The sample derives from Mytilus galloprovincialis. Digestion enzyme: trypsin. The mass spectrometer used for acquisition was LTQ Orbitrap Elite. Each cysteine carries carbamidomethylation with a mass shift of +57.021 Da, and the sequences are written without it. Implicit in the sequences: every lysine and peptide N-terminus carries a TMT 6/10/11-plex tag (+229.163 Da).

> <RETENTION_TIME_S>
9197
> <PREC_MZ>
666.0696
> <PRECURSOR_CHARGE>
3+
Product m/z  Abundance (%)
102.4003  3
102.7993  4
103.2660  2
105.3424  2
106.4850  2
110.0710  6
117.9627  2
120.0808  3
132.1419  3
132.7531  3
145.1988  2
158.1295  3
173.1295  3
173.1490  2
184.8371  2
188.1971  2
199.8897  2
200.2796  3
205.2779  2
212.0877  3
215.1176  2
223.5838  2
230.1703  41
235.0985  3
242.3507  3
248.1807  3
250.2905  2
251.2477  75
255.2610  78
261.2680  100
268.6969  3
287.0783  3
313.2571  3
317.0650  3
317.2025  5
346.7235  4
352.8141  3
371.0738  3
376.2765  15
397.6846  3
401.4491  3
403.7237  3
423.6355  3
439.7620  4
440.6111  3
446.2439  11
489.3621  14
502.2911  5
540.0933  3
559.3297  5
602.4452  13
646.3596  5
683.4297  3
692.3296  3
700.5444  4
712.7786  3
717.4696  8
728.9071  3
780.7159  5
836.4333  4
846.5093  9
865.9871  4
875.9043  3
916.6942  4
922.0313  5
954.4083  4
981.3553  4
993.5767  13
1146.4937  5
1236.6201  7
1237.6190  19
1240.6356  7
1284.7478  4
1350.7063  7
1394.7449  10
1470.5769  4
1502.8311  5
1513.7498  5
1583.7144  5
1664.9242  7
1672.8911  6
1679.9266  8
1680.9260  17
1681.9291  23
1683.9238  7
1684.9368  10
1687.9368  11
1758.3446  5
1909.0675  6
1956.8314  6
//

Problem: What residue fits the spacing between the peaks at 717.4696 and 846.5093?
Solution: A gap of 129.0397 fits glutamate (E), residue mass 129.0426.

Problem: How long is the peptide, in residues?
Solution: 11 amino acid residues.

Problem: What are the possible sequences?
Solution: SEISKFEDILK, 99%

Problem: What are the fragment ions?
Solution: [(120.0808, "immonium F"), (230.1703, "cleaved tag"), (317.2025, "b1"), (376.2765, "y1"), (446.2439, "b2"), (489.3621, "y2"), (559.3297, "b3"), (602.4452, "y3"), (646.3596, "b4"), (717.4696, "y4"), (846.5093, "y5"), (993.5767, "y6"), (1394.7449, "b8")]

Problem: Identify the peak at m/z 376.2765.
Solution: m/z 376.2765 = y1; the last residue (K), charge 1+.

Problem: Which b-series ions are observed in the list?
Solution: b1, b2, b3, b4 and b8.

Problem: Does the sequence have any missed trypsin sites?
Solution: 1 skipped, after K5.